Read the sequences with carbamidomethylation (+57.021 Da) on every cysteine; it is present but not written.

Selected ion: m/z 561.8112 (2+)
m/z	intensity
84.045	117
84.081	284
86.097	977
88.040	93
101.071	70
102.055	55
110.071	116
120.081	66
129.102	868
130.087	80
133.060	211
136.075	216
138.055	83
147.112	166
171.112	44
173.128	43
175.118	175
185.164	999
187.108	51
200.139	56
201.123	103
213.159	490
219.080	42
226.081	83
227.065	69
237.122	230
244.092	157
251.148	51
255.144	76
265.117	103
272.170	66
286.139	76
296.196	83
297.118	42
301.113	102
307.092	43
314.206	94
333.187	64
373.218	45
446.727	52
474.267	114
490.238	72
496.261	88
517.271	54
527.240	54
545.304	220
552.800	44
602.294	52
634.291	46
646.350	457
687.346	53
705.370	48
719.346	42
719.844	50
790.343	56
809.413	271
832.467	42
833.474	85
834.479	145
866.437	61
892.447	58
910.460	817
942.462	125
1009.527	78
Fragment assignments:
y1 +R 175.12
y2 +P 272.17
y3 +T 373.22
y4 +T 474.27
y5 +A 545.30
y6 +T 646.35
y7 +Y 809.41
y8 +T 910.46
y9 +V 1009.53
b2 +IV 213.16
b3 +T 314.21
y2-NH3 255.14
y8-H2O 892.45
y8-H2O++ 446.73
y9-H2O++ 496.26
b3-H2O 296.20
a2 185.16
p-H2O++ 552.80
internal VT-CO 173.13
internal VT 201.12
internal TY-CO 237.12
internal TY 265.12
immonium L/I 86.10
immonium Y 136.08
Potential peptides:
* IVTYTATTPR	99%
Elemental formula: C50H83N13O16
Monoisotopic mass: 1121.6081 Da
Mass error: -0.2 ppm
Bonds covered: 9 of 9
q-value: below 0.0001
Protein: Arrestin C-terminal-like domain-containing protein (100115091, A0A7M7H7V9)

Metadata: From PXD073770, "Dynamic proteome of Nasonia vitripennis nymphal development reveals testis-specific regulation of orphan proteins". The sample material stems from Nasonia vitripennis. Proteolysis was carried out with trypsin. Instrument = Q Exactive HF.